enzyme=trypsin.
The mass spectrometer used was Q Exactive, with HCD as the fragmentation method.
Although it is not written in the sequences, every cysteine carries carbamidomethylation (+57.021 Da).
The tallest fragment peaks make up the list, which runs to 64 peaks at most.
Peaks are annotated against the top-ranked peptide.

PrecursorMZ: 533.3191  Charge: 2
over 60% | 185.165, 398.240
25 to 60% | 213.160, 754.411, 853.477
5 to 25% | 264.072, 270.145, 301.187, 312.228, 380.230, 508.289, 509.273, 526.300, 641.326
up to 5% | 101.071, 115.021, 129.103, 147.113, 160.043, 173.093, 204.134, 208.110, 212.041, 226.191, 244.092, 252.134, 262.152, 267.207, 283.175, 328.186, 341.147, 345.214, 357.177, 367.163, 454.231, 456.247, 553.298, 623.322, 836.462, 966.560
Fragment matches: y(1) 147.11 | y(2) 204.13 | y(3) 301.19 | y(4) 398.24 | y(5) 526.30 | y(6) 641.33 | y(7) 754.41 | y(8) 853.48 | y(9) 966.56 | b(2) 213.16 | b(3) 312.23 | y(1)-H2O 129.10 | y(3)-H2O 283.18 | y(4)-H2O 380.23 | y(5)-NH3 509.27 | a(2) 185.17 | internal-DQ 244.09 | internal-PPG 252.13 | internal-VLD 328.19 | internal-DQP 341.15 | internal-LDQ 357.18 | internal-LDQP 454.23 | internal-VLDQ 456.25 | Imm-Q 101.07
Best hit: VIVLDQPPGK
Posterior probability: 99%
Not ruled out: nothing close
Mods: none; Elemental formula: C49H84N12O14; Calculated monoisotopic mass: 1064.6230 Da; Error: +0.6 ppm; Matched intensity: 90%; Bond coverage: 9 of 9; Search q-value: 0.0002; Residues whose order the peaks leave open: none